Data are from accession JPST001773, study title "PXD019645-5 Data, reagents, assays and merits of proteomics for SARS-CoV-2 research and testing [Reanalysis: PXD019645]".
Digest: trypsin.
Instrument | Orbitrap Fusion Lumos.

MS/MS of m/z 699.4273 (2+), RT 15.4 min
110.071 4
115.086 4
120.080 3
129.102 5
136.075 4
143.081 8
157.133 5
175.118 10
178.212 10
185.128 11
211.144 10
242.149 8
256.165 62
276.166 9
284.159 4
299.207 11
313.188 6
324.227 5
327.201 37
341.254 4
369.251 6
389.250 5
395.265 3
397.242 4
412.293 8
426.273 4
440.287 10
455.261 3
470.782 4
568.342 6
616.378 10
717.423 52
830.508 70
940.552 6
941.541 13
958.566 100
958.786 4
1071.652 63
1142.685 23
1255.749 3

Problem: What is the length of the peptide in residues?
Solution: Number of residues: 13.

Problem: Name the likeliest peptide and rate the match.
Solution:
1. AALALQITNLLTR [near certain]

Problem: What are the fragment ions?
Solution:
mz,ion
175.118,y1+
276.166,y2+
389.250,y3+
616.378,y5+
717.423,y6+
830.508,y7+
958.566,y8+
1071.652,y9+
1142.685,y10+
143.081,b2+
256.165,b3+
327.201,b4+
440.287,b5+
568.342,b6+
940.552,y8-H2O+
941.541,y8-NH3+
470.782,y8-H2O++
115.086,a2+
299.207,a4+
412.293,a5+
157.133,internal AL-CO
185.128,internal AL
242.149,internal LQ
313.188,internal ALQ
369.251,internal ALAL
426.273,internal LALQ